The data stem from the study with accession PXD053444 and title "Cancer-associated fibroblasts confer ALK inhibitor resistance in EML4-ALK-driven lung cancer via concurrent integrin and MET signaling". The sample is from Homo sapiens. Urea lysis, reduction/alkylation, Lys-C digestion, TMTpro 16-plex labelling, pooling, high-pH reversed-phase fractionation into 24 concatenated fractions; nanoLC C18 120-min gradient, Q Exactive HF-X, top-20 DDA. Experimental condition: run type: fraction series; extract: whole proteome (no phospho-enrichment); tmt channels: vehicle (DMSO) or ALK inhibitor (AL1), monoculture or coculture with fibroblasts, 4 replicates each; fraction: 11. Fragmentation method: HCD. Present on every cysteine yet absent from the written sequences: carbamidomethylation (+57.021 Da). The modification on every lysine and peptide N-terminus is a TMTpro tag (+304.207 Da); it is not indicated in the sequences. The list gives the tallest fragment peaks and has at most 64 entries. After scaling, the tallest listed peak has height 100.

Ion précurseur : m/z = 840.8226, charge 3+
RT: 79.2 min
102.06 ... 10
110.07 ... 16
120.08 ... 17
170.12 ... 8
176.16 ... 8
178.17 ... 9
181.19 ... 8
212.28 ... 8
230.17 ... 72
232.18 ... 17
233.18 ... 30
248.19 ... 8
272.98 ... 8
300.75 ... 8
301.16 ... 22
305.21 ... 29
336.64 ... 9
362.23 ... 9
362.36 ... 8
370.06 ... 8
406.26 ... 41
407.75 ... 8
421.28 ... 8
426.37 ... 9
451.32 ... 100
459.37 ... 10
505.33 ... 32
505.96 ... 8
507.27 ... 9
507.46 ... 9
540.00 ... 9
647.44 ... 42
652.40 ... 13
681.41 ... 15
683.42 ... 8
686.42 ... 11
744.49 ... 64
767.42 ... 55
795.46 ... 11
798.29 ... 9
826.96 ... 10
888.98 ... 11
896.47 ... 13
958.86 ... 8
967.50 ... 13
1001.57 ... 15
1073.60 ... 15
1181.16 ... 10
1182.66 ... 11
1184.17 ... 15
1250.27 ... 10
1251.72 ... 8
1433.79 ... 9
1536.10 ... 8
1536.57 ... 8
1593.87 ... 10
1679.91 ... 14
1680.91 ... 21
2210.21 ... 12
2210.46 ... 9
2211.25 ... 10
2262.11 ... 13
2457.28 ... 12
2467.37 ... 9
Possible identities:
1) TVFDEAIRAVLCPPPVK (prob. 99%)
Monoisotopic mass: 2519.4431 Da; Mass error: +1.1 ppm; Matched intensity: 47%; Backbone bonds with an ion: 11 of 16; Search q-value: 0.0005; Residues whose order the peaks leave open: I7-L11, P15-V16
Peak identities:
451.32 → y1
647.44 → y3
744.49 → y4
421.28 → y5++
1001.57 → y6
406.26 → b1
505.33 → b2
652.40 → b3
767.42 → b4
896.47 → b5
967.50 → b6
1679.91 → b12
888.98 → b13++
102.06 → Imm-E
120.08 → Imm-F
305.21 → whole tag
1680.91 → b12 13C